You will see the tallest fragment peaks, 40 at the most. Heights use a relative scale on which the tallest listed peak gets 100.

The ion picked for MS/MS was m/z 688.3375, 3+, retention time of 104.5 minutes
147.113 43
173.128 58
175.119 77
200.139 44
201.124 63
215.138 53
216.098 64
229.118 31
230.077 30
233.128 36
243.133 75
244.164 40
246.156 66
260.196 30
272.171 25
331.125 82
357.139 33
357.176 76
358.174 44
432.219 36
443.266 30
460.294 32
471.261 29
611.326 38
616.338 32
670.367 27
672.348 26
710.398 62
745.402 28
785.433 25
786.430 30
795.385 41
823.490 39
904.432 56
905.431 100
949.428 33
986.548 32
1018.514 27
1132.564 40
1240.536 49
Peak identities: y1 = 175.12, y10 = 1240.54, y16++ = 905.43, b6 = 611.33, b7 = 710.40, b8 = 823.49, b9 = 986.55, b5-H2O++ = 233.13, internal GTAQ = 358.17
Best candidate: RPGTAQVIYEDDDSVEIR (0.90)
Calculated mass: 2061.9967 Da
Precursor error: -2.9 ppm
Cleavages seen: 6 of 17
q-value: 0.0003
Observed mass: 2061.991 Da
Residues the ladder does not order: R1-P2, G3-Q6, E10-I17

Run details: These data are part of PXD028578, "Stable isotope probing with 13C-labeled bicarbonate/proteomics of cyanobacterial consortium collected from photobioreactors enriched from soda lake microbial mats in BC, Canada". Experimental condition: organism: cyanobacterial consortium (Candidatus Phormidium alkaliphilum with heterotrophic bacteria); material: cell pellet; treatment: 13C-bicarbonate (2% 13C); setting: stirred photobioreactor, 16:8 h light:dark. Peptides were produced with trypsin as the protease. Fragmentation was carried out by HCD, with Q Exactive as the instrument.